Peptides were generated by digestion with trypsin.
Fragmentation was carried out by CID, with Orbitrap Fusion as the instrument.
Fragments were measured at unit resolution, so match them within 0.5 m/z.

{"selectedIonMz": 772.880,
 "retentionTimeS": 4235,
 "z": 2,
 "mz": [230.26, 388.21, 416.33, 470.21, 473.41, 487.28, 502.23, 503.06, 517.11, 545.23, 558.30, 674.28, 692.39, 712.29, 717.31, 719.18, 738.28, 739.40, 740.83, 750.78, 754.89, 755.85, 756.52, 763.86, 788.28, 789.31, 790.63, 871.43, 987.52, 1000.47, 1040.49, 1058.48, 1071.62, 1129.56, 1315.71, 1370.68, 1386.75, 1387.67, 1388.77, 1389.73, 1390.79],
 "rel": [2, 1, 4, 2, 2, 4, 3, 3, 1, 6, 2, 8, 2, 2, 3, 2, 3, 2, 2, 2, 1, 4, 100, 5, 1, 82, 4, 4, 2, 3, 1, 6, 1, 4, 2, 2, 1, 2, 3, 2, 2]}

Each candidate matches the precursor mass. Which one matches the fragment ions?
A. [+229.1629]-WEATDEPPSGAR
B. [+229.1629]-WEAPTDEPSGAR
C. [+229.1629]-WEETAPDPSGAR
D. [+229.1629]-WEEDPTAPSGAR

D, sequence [+229.1629]-WEEDPTAPSGAR.

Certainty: near certain, 99%
Peak labels: 416.33 [b1], 470.21 [y5-17], 487.28 [y5], 545.23 [b2], 674.28 [b3], 738.28 [y8-18], 756.52 [y8], 763.86 [parent-18^2], 789.31 [b4], 871.43 [y9], 987.52 [b6], 1000.47 [y10], 1040.49 [b7-18], 1058.48 [b7], 1129.56 [y11], 1370.68 [b11]